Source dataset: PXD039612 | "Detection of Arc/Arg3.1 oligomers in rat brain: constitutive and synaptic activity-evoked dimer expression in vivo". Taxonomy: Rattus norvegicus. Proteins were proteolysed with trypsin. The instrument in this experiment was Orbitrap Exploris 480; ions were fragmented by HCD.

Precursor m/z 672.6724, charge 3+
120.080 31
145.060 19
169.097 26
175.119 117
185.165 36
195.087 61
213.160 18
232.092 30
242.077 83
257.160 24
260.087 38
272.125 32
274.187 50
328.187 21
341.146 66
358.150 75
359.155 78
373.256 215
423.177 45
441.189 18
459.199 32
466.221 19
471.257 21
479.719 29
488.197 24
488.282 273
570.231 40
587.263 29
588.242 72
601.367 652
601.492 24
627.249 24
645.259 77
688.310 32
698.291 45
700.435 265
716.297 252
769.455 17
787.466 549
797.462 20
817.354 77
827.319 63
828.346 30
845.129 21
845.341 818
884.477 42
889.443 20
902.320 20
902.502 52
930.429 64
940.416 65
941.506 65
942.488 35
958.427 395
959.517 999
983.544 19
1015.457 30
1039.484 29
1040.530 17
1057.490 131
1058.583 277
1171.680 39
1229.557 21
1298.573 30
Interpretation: GHYTEGAELVD[+57.0215]SVLDVVR [strong, 90%]
PTMs: carbamidomethylation on D11; Mass error: -0.3 ppm; Explained intensity: 91%; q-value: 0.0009; Observed mass: 2014.995 Da
Ion assignments: 959.517 (y8) | 845.341 (b8) | 601.367 (y5) | 787.466 (y7) | 958.427 (b9) | 1058.583 (y9) | 488.282 (y4) | 700.435 (y6) | 716.297 (b7) | 373.256 (y3) | 1057.490 (b10) | 175.119 (y1) | 242.077 (int(D[+57.0215]S-H2O)) | 359.155 (int(VD[+57.0215]S)) | 645.259 (b6) | 358.150 (b3) | 588.242 (b5) | 341.146 (int(VD[+57.0215]S-H2O)) | 940.416 (b9-H2O) | 941.506 (y8-H2O) | 930.429 (a9) | 195.087 (b2) | 274.187 (y2) | 698.291 (b7-H2O) | 423.177 (b8²⁺) | 570.231 (b5-H2O) | 1171.680 (y10) | 260.087 (int(D[+57.0215]S)) | 185.165 (int(LV-CO)) | 942.488 (y8-NH3) | 272.125 (int(VD[+57.0215])) | 688.310 (a7) | 459.199 (b4) | 232.092 (int(D[+57.0215]S-CO)) | 1298.573 (b12-H2O) | 1039.484 (b10-H2O) | 479.719 (b9²⁺) | 257.160 (y2-NH3) | 627.249 (b6-H2O) | 328.187 (int(VLD)) | 471.257 (y4-NH3) | 213.160 (int(LV)) | 441.189 (b4-H2O) | 769.455 (y7-H2O)